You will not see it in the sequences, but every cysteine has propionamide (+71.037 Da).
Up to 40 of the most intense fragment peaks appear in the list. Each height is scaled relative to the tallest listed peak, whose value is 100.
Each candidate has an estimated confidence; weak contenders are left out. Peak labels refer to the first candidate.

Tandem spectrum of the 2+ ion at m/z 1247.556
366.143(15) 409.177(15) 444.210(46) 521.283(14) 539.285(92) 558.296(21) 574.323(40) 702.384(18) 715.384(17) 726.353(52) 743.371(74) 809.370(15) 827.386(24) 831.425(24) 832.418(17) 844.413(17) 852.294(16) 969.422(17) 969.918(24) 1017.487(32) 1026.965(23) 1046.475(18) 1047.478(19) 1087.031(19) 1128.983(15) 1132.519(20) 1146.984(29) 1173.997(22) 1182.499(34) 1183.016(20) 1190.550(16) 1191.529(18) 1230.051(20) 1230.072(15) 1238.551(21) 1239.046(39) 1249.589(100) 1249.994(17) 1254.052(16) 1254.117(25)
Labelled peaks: 444.21 (b4+) | 539.29 (b5-H2O+) | 574.32 (y5+) | 702.38 (y6+) | 715.38 (a6+) | 726.35 (b6-NH3+) | 743.37 (b6+) | 827.39 (b7-NH3+) | 831.43 (y7+) | 844.41 (b7+) | 969.42 (y17++) | 969.92 (y17++ 13C) | 1017.49 (y9+) | 1046.48 (b9+) | 1047.48 (b9+ 13C) | 1132.52 (y10+) | 1238.55 (parent-H2O++) | 1239.05 (parent-NH3++)
Match: DNLTLWTSDMQGDGEEQNKEAL
P(correct): 0.90
Alternative assignments: none in contention
Formula: C103H160N28O42S | Explained intensity: 54% | Backbone bonds with an ion: 10 of 21 | From protein: 14-3-3 protein epsilon (YWHAE, P62258) | Location: 226-247 | Cleavage: one end was not made by the enzyme

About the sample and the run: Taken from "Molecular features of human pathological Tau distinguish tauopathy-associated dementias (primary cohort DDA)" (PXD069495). The sample derives from Homo sapiens. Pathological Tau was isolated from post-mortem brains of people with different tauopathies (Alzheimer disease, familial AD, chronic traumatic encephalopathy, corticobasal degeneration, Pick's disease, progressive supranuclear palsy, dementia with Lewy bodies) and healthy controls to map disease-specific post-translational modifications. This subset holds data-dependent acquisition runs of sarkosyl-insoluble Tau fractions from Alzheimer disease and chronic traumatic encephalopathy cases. Sample conditions: material: cerebral cortex; clinical group: Alzheimer disease; extract: sarkosyl-insoluble fraction. Enzyme used for proteolysis: trypsin. These spectra were measured on timsTOF Pro.